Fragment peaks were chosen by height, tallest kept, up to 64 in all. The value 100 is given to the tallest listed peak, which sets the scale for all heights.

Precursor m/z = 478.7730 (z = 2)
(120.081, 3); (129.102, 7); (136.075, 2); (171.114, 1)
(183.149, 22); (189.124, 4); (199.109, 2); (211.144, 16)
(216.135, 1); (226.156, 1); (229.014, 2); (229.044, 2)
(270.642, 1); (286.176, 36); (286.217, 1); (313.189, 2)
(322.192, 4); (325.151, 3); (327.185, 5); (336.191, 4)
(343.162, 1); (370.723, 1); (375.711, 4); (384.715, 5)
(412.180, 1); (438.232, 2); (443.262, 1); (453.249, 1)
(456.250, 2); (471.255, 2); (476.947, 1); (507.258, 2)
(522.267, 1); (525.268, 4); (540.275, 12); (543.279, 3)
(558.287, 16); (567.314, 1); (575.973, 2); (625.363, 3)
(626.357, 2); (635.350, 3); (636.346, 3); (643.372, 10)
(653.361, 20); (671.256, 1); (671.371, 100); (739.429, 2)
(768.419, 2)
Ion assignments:
171.114,y2-18
183.149,int(LP-28)
189.124,y2
199.109,b2-17
211.144,int(LP)
216.135,b2
270.642,b6-18^2
286.176,y3
327.185,b7-18^2
336.191,b7^2
343.162,int(SGPT)
375.711,b8-18^2
384.715,b8^2
443.262,a5
453.249,b5-18
471.255,b5
540.275,b6-18
558.287,b6
643.372,a7
653.361,b7-18
671.371,b7
768.419,b8
Hits:
1) KSGPTSLPLG | 99%
Matched intensity: 81%
Cleavages seen: 5 of 9
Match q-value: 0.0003
Source protein: Breast carcinoma-amplified sequence 1 (BCAS1, O75363)
Organism: Homo sapiens
Neutral mass: 955.531 Da
Residues whose order the peaks leave open: K1-S2, G3-T5, L9-G10

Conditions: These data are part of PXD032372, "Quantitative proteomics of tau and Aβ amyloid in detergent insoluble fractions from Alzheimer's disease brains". The sample material stems from Homo sapiens. Experimental condition: material: frontal cortex; clinical group: Alzheimer's disease. The sample was digested using Lys-N. Mass spectrometer Orbitrap Eclipse, fragmentation HCD.